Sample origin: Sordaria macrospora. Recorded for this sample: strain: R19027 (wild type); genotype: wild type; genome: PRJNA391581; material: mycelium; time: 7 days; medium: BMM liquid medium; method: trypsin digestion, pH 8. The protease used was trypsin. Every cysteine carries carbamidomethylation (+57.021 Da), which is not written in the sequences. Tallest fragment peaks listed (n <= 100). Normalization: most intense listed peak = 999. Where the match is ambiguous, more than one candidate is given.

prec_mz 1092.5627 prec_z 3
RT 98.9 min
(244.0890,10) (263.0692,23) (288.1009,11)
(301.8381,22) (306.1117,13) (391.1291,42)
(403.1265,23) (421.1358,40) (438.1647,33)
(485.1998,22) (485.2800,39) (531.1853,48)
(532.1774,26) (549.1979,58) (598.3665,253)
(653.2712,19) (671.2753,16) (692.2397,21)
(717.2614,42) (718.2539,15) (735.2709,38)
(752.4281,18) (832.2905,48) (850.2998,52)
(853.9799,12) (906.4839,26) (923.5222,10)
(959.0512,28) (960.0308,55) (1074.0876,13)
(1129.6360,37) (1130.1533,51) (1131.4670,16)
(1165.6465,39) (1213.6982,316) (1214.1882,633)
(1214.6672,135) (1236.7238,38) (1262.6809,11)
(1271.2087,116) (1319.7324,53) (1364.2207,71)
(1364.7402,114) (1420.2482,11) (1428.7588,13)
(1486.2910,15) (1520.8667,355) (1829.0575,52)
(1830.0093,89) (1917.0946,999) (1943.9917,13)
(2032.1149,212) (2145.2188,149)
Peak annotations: 263.0692: internal-M(+15.99)D | 288.1009: b3-H2O+ | 306.1117: b3+ | 391.1291: internal-M(+15.99)DQ | 403.1265: b4-H2O+ | 421.1358: b4+ | 485.1998: b5-CH4SO+ | 485.2800: y5+ | 531.1853: b5-H2O+ | 532.1774: b5-NH3+ | 549.1979: b5+ | 598.3665: y6+ | 671.2753: b6-CH4SO+ | 717.2614: b6-H2O+ | 718.2539: b6-NH3+ | 735.2709: b6+ | 752.4281: y14-NH3++ | 832.2905: b7-H2O+ | 850.2998: b7+ | 853.9799: y16++ | 959.0512: y18++ | 1129.6360: y21++ | 1131.4670: b10+ | 1213.6982: y23++ | 1236.7238: y12+ | 1262.6809: y24-NH3++ | 1271.2087: y24++ | 1364.2207: y25++ | 1520.8667: y14+ | 1917.0946: y18+ | 2032.1149: y19+ | 2145.2188: y20+
Leading candidate: GTM(+15.99)DQWDPALIDPLADQRPVILTDIPGVGR [probable]
Molecular formula: C144H231N39O46S
Theoretical neutral mass: 3274.6656 Da
Error: +0.2 ppm
Explained intensity: 69%
Bond coverage: 14 of 29
Protein's organism: Sordaria macrospora
Measured neutral mass: 3274.666 Da